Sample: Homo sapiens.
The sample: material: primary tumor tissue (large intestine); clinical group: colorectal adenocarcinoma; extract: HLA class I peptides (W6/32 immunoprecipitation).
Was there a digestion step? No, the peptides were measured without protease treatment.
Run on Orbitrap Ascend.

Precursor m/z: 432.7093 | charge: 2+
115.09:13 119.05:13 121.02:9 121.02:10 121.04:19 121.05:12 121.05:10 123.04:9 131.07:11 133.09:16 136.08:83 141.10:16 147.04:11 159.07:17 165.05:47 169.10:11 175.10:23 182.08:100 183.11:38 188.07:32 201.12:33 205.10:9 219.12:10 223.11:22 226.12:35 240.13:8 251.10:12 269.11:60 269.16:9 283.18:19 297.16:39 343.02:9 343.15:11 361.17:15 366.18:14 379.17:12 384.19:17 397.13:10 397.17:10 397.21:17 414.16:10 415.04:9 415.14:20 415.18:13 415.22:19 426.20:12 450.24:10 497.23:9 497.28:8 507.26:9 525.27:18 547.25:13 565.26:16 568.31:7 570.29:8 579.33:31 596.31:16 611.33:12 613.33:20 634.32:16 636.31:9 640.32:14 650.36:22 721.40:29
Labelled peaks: 182.08 -> y1 +Y | 269.11 -> y2 +S | 397.17 -> y4 +GA | 565.26 -> y6 +PA | 636.31 -> y7 +A | 397.21 -> b4 | 525.27 -> b6 +AG | 596.31 -> b7 +A | 251.10 -> y2-H2O | 547.25 -> y6-H2O | 450.24 -> b5-H2O | 507.26 -> b6-H2O | 201.12 -> a2 | 497.28 -> a6 | 568.31 -> a7 | 226.12 -> internal PAG | 240.13 -> internal APA | 297.16 -> internal APAG | 384.19 -> internal PAGAS | 136.08 -> immonium Y
Best candidate: EVAPAGASY (99%)
Mods: none
Elemental formula: C38H57N9O14
Calculated mass: 863.4025 Da
Precursor error: +1.8 ppm
Cleavages seen: 7 of 8
Protein: Ribosome biogenesis protein NOP53 (NOP53, Q9NZM5)
Location: 239-247
Species: Homo sapiens
Neutral mass: 863.404 Da
Stretches of unproven order: E1-V2